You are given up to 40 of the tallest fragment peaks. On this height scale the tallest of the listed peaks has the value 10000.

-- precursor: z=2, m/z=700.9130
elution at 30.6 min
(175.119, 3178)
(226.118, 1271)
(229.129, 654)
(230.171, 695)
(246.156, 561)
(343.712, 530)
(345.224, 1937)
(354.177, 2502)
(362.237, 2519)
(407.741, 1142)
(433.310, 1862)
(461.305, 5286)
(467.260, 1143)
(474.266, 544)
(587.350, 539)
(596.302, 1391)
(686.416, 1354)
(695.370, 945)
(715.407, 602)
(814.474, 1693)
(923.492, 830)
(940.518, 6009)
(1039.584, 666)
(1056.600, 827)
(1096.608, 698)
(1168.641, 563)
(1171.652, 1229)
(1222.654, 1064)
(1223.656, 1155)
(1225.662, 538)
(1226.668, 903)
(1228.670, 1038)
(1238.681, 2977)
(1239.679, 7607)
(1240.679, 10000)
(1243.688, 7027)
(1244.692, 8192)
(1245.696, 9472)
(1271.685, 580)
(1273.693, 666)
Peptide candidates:
* [TMTpro]-GVPQQIEVAR	very high
Modifications: a TMTpro tag on the N-terminus | Calculated mass: 1399.8108 Da | Matched intensity: 38% | Source protein: Far upstream element-binding protein 3 (FUBP3, Q96I24) | Location: 409-418 | Measured neutral mass: 1399.811 Da
Fragment annotation:
940.52  y8
461.31  b2
175.12  y1
362.24  b1
354.18  int. PQQ
345.22  y3
433.31  a2
814.47  b5
596.30  int. PQQIE
686.42  b4
467.26  int. PQQI
695.37  int. PQQIEV
923.49  y8-17
1056.60  b7
1039.58  y9
229.13  y2-17
715.41  y6
246.16  y2
474.27  y4
587.35  y5

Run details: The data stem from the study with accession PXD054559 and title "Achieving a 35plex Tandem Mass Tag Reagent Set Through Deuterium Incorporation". The biological source of the sample is Homo sapiens. Sample conditions: material: cells. Protease: trypsin. Fragmentation was carried out by HCD.